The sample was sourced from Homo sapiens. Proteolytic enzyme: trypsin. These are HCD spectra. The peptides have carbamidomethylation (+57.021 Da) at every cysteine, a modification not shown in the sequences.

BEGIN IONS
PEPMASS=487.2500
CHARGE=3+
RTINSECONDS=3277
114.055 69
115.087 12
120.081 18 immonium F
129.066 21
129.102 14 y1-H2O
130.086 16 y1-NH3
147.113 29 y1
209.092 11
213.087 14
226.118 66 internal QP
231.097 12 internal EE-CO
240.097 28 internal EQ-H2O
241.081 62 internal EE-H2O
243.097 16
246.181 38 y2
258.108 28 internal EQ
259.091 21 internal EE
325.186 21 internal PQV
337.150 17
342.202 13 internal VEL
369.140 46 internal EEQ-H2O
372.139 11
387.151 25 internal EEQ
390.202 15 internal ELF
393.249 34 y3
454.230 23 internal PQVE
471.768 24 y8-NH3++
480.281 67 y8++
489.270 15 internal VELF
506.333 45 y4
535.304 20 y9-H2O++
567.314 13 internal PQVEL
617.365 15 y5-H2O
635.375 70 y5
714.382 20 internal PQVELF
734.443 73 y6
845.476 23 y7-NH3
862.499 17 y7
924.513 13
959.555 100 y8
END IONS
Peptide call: [Carbamyl]-AEEQPQVELFVK 99%
Calculated mass: 1458.7355 Da
Precursor mass error: -5.0 ppm
Bond coverage: 8 of 11
Protein match: Chloride intracellular channel protein 1 (CLIC1, O00299)
Residues: 2-13